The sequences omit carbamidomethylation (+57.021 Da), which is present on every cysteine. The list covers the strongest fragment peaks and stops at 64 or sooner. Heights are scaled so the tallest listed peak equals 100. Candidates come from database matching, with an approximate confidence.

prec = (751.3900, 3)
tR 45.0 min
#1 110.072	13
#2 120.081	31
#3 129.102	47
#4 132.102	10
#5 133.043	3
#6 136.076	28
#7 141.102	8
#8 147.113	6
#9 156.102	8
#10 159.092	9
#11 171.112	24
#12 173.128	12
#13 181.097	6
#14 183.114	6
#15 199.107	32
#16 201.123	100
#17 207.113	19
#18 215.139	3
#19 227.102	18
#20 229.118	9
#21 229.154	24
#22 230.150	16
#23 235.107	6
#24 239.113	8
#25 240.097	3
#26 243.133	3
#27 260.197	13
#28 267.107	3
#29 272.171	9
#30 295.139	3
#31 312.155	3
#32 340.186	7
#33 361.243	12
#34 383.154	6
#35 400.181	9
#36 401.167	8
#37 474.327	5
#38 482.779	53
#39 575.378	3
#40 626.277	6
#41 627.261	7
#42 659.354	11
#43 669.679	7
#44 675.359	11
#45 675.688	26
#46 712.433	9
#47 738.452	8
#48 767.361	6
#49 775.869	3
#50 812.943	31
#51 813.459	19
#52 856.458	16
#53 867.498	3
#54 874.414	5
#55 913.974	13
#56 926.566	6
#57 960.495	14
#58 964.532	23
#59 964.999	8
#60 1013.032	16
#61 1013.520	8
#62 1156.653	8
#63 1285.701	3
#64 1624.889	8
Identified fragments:
y1 +L: 132.102
y2 +K: 260.197
y3 +T: 361.243
y4 +I: 474.327
y5 +T: 575.378
y6 +H: 712.433
y8 +LT: 926.566
y10 +ET: 1156.653
y11 +E: 1285.701
y14 +PEL: 1624.889
y14 2+: 812.943
y15 2+ +S: 856.458
y18 3+ +PTN: 675.359
b2 +DI: 229.118
y4-NH3 2+: 229.154
a2: 201.123
internal-PEL: 340.186
internal-PTNS: 400.181
internal-PTNSPE: 626.277
imm. H: 110.072
y18 3+ iso1: 675.688
Candidate: DIPTNSPELEETLTHTITKL
Certainty: 0.90
Mods: none
Formula: C98H162N24O36
Explained intensity: 38%
Backbone bonds with an ion: 12 of 19
Taxon: Homo sapiens
Precursor neutral mass: 2251.148 Da
Order taken from the database: D1-I2, P3-N5, P7-L9, E11-T12, L13-T14

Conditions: Material from Homo sapiens was analysed. Experimental condition: material: urine; clinical group: healthy; extract: protein fraction (ultrafiltration retentate, digested); fraction: fraction 3-5; method: LC-MS/MS, Q Exactive. The fragments were produced by HCD.